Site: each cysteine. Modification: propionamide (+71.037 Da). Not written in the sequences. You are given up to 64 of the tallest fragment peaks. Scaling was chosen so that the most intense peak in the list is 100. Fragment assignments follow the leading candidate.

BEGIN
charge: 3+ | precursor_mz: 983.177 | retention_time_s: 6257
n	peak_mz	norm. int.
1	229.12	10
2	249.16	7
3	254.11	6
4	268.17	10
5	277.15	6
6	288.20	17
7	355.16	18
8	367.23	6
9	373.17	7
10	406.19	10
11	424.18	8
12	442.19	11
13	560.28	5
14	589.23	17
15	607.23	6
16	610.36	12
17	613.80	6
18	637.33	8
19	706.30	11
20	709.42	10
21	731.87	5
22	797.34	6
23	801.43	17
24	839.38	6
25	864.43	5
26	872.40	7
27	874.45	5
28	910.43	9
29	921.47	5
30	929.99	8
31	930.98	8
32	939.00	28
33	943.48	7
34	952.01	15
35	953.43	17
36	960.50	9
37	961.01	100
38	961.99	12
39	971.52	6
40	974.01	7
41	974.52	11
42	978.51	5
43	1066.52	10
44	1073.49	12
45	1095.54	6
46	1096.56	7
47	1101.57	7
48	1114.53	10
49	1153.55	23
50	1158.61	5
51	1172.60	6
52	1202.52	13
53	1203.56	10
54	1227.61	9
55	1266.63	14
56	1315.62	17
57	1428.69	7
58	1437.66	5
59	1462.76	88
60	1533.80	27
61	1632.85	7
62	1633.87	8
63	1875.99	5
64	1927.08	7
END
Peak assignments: b3-H2O 254.11; internal-PVA 268.17; y2 288.20; b4-H2O 355.16; internal-VPVA 367.23; b4 373.17; b5-H2O 442.19; b6-H2O 589.23; b6 607.23; y5 637.33; b7 706.30; y13^2 731.87; y7 839.38; y18-NH3^2 929.99; y8 953.43; y9 1066.52; y10 1153.55; y11 1266.63; y13 1462.76; y14 1533.80; y15 1632.85; y15 isotope 1633.87; y18 1875.99
Peptide call: (+42.01)-AASTSM(+15.99)VPVAVTAAVAPVLSINSDFSDLR
Probability correct: 99%
Mods: acetylation on the N-terminus and oxidation on M6
Elemental formula: C128H211N33O44S
Calculated monoisotopic mass: 2946.5008 Da
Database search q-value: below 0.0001
Order not fixed by the main ion series: A1-T4, S5-M6, P8-V11, T12-A14, P17-V18, S23-D24, F25-D27, L28-R29

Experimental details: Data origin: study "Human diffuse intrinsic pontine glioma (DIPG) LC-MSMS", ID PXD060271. organism=Homo sapiens. Protease: trypsin. The fragmentation method was HCD, and the measurements were made on Q Exactive HF.